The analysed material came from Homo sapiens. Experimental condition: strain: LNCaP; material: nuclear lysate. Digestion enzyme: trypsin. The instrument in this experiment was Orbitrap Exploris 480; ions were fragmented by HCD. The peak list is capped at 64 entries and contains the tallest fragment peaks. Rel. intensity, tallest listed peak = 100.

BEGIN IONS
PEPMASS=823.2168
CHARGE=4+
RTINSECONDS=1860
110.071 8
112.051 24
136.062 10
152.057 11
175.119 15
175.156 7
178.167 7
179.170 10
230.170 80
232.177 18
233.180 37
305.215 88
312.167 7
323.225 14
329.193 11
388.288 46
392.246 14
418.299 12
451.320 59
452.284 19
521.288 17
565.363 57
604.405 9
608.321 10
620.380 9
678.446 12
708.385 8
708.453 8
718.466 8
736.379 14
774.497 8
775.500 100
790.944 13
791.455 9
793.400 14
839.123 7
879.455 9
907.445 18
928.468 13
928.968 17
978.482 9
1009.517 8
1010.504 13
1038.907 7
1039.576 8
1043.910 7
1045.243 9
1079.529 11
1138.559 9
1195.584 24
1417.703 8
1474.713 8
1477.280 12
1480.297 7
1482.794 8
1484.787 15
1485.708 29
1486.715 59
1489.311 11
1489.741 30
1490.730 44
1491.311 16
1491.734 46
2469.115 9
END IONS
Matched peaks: 451.320 y1; 565.363 y2; 678.446 y3; 775.500 y4; 604.405 y5²⁺; 392.246 b1; 521.288 b2; 608.321 b3; 736.379 b4; 793.400 b5; 907.445 b6; 978.482 b7; 1079.529 b8; 928.468 b12²⁺; 839.123 b15³⁺; 708.385 a4; 879.455 a6; 305.215 intact tag; 928.968 b12²⁺+i
Proposed sequence: [TMTpro]-SESQGNATK[TMTpro]NDDLNK[TMTpro]PINK[TMTpro]
Estimated confidence: secure
Molecular formula: C116[13C]28H241N31[15N]8O46
Monoisotopic mass: 3288.8420 Da
Error: -1.2 ppm
Share of listed intensity explained: 38%
Protein's organism: Homo sapiens
Neutral mass: 3288.838 Da
Residues whose order the peaks leave open: K9-D12, L13-N14